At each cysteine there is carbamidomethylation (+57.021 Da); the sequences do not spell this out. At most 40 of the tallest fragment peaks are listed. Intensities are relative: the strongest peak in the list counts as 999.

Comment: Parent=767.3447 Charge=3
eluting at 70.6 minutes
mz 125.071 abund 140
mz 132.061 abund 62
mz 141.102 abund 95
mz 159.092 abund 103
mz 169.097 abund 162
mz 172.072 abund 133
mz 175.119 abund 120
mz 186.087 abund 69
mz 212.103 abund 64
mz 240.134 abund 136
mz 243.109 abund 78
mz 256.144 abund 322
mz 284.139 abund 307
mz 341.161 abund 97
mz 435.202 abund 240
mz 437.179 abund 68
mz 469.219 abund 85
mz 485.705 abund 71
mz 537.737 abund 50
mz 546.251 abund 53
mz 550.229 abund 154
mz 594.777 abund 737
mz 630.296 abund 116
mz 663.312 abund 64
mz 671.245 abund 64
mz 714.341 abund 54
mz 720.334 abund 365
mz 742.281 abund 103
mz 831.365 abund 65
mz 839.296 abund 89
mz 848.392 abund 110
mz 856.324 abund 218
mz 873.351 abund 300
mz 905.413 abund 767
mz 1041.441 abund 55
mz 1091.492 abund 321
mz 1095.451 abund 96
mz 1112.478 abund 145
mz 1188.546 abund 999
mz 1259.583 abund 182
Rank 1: GNAGDCLANPAAPWGQGIDMER, probability 99%
Mods: only the fixed ones; Intensity explained: 94%; Bond coverage: 13 of 21; Observed mass: 2299.012 Da
What each peak is: 141.102 = internal PA-CO, 159.092 = imm(W), 169.097 = internal PA, 172.072 = b2, 175.119 = y1, 186.087 = internal NA, 212.103 = internal NP, 240.134 = internal PAA, 243.109 = b3, 256.144 = internal PW-CO, 284.139 = internal PW, 341.161 = internal PWG, 435.202 = y3, 469.219 = internal PWGQ, 537.737 = y9-NH3++, 546.251 = y9++, 550.229 = y4, 594.777 = y10++, 630.296 = y11++, 663.312 = y5, 671.245 = b7-NH3, 714.341 = y13++, 720.334 = y6, 742.281 = b8-NH3, 831.365 = y7-NH3, 848.392 = y7, 856.324 = b9-NH3, 873.351 = b9, 905.413 = y8, 1041.441 = b11, 1091.492 = y9, 1095.451 = b12-NH3, 1112.478 = b12, 1188.546 = y10, 1259.583 = y11

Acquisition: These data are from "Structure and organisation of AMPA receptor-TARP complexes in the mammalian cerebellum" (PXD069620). The sample originates from Sus scrofa domesticus. Conditions of this sample: material: cerebellar synaptosome AMPA receptor complexes; treatment: GluA4 nanobody (Nb74) pull-down. The enzyme used for digestion was trypsin. MS/MS on Q Exactive Plus, fragmentation by HCD.